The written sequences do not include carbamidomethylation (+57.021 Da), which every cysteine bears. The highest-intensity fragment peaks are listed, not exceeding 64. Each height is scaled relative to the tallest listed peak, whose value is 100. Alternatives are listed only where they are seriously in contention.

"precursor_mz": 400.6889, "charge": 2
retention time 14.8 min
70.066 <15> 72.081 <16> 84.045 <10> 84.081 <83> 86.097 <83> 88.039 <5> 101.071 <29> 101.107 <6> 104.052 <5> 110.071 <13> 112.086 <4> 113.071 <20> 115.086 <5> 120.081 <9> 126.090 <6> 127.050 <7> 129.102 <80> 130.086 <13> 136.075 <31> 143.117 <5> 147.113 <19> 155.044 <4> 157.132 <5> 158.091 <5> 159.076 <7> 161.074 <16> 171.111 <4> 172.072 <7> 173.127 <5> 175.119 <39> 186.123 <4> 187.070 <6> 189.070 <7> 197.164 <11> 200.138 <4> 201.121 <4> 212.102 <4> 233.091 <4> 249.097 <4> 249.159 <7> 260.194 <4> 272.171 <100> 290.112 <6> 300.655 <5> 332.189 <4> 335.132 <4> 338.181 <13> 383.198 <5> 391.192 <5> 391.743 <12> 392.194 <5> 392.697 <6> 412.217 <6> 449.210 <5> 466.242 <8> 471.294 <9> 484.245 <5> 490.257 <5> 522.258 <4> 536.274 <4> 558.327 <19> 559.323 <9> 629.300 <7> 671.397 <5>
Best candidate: GMQPDPR
Confidence: 0.95
Next best: -
Theoretical neutral mass: 799.3647 Da
Error: -1.8 ppm
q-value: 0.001
Measured neutral mass: 799.363 Da
Order taken from the database: G1-M2, P4-D5
Fragment ions: y1 175.119, y2 272.171, y4 484.245, b2 189.070, y1-NH3 158.091, y4-H2O 466.242, a2 161.074, immonium P 70.066, immonium Q-NH3 84.045, immonium D 88.039, immonium Q 101.071, immonium M 104.052, immonium R-NH3 112.086

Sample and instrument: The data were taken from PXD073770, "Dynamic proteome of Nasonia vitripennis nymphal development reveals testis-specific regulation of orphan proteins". This one is from Nasonia vitripennis. Protein digestion was performed with trypsin. The experiment used Q Exactive HF as its mass spectrometer.